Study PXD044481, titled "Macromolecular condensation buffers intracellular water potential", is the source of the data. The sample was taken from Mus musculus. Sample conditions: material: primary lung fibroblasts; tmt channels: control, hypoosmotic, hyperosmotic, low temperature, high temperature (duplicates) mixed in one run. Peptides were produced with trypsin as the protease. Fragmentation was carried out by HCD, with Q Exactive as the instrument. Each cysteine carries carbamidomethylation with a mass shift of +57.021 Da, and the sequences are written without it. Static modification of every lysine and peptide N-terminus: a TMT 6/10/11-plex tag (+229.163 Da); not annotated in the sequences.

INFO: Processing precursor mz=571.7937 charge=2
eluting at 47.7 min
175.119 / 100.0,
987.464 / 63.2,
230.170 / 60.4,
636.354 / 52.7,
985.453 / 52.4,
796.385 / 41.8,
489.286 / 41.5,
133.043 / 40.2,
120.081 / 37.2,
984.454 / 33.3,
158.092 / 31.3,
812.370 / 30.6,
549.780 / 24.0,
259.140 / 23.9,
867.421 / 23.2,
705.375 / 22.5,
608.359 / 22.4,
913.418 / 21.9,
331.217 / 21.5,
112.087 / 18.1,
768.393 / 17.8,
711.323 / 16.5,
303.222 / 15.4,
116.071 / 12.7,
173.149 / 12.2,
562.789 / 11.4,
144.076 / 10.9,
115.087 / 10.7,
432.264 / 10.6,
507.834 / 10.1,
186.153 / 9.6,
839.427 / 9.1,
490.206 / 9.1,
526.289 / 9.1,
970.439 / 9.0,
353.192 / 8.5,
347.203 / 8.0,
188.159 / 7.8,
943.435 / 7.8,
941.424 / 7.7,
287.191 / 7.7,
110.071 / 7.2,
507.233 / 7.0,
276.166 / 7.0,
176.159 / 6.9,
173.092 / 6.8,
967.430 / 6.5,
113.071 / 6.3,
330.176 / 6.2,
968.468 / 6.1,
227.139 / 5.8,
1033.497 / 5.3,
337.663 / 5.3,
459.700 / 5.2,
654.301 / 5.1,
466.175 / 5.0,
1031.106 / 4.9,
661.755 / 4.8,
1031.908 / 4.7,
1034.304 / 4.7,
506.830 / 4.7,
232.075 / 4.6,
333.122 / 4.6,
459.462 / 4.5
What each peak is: [(112.087, "immonium R-NH3"), (120.081, "immonium F"), (133.043, "immonium C(cam)"), (158.092, "y1-NH3"), (173.092, "internal-AT"), (175.119, "y1"), (230.170, "cleaved tag"), (232.075, "internal-CA"), (259.140, "y2-NH3"), (276.166, "y2"), (303.222, "a1"), (330.176, "y3-NH3"), (331.217, "b1"), (333.122, "internal-CAT"), (347.203, "y3"), (432.264, "b2"), (466.175, "internal-TGFC"), (489.286, "b3"), (490.206, "y4-NH3"), (507.233, "y4"), (562.789, "precursor-H2O++"), (608.359, "a4"), (636.354, "b4"), (654.301, "y5"), (711.323, "y6"), (768.393, "a5"), (796.385, "b5"), (812.370, "y7"), (839.427, "a6"), (867.421, "b6"), (968.468, "b7")]
Possible sequences:
* TTGFCATR	0.99
Elemental formula: C45[13C]4H80N13[15N]O15S; Calculated monoisotopic mass: 1141.5753 Da; Mass error: -2.1 ppm; Bond coverage: 7 of 7; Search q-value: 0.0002